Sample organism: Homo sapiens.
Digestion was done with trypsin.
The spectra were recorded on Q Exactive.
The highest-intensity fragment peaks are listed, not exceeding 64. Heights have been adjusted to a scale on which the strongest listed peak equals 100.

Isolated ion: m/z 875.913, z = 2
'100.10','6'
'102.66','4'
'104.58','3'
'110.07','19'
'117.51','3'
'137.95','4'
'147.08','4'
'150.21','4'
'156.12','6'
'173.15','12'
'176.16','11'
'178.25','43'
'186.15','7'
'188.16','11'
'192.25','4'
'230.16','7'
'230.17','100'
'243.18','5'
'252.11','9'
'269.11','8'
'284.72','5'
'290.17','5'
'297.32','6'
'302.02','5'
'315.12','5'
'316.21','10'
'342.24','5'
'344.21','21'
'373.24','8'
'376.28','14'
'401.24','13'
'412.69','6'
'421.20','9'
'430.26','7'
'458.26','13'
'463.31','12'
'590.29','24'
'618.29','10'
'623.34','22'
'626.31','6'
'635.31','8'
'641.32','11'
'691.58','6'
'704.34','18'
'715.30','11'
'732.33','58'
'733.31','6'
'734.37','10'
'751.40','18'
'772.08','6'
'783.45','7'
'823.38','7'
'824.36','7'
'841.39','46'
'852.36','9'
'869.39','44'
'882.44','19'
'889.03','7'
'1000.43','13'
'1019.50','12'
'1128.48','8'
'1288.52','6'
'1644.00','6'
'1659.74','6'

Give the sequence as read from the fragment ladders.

The precursor at m/z 875.913 with charge 2+ has a neutral mass of 1749.811 Da.

The y ladder begins at 19.018 (water plus a proton) and is read from the C-terminus:
y1 376.28: +357.26 = K(+229.16)
y2 463.31: +87.03 = S
y3 623.34: +160.03 = C(+57.02)
y4 751.40: +128.06 = Q
y5 882.44: +131.04 = M
y6 1019.50: +137.06 = H
Subtracting the last y ion from MH+: 731.32 = an open gap

With a proton (1.007) as the starting point, the b ladder from the N-terminus reads:
b1 344.21: +343.20 = N with the terminal +229.16
b2 401.24: +57.03 = G
b3 458.26: +57.02 = G
b4 618.29: +160.03 = C(+57.02)
b5 732.33: +114.04 = N
b6 869.39: +137.06 = H
b7 1000.43: +131.04 = M
b8 1128.48: +128.05 = Q
b9 1288.52: +160.04 = C(+57.02)
MH+ less water exceeds the last b ion by 444.29, corresponding to maybe K(+229.16) + S; order not shown

Match: [+229.1629]-NGGC[+57.0215]NHMQC[+57.0215]SK[+229.1629], calculated mass 1749.811 Da.

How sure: 99%
Fragment assignments: 376.28 [y1+], 463.31 [y2+], 623.34 [y3+], 751.40 [y4+], 882.44 [y5+], 1019.50 [y6+], 344.21 [b1+], 401.24 [b2+], 458.26 [b3+], 618.29 [b4+], 732.33 [b5+], 869.39 [b6+], 1000.43 [b7+], 1128.48 [b8+], 1288.52 [b9+], 734.37 [y4-NH3+], 715.30 [b5-NH3+], 852.36 [b6-NH3+], 373.24 [a2+], 430.26 [a3+], 590.29 [a4+], 704.34 [a5+], 841.39 [a6+], 252.11 [int NH], 269.11 [int HM], 110.07 [Imm-H], 230.17 [cleaved tag]